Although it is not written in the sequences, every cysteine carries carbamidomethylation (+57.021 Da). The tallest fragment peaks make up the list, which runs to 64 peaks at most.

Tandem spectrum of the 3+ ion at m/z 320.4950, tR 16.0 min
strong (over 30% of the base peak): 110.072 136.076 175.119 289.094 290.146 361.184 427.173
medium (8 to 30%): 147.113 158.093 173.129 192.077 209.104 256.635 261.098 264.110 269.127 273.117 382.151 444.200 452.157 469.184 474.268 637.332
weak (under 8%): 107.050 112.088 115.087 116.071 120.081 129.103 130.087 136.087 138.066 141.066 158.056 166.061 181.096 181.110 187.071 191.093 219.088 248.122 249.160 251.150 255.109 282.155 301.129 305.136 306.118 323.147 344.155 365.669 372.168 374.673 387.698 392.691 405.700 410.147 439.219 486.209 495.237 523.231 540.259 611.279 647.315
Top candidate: NAHYIADR
How sure: 0.99
PTMs: none | Chemical formula: C41H62N14O13 | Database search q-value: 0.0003
Peak labels: [(361.184, "y3"), (175.119, "y1"), (290.146, "y2"), (110.072, "immonium H"), (136.076, "immonium Y"), (637.332, "y5"), (469.184, "b4-17"), (474.268, "y4"), (209.104, "AH internal"), (158.093, "a2"), (273.117, "y2-17"), (344.155, "y3-17"), (387.698, "y6^2"), (323.147, "b3"), (181.110, "AH-28 internal"), (112.088, "immonium R-17"), (306.118, "b3-17"), (301.129, "HY internal"), (181.096, "y3^2"), (486.209, "b4"), (187.071, "AD internal"), (305.136, "b3-18"), (372.168, "AHY internal")]

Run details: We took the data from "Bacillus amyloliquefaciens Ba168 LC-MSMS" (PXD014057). The biological material was derived from Bacillus amyloliquefaciens. Recorded for this sample: strain: Ba168 (CGMCC 6462); material: culture supernatant proteins; medium: inorganic nitrogen medium (glucose, ammonium sulfate); time: 72 h; extract: ammonium sulfate precipitate, tryptic digest. The proteins underwent trypsin digestion. Measured on Q Exactive.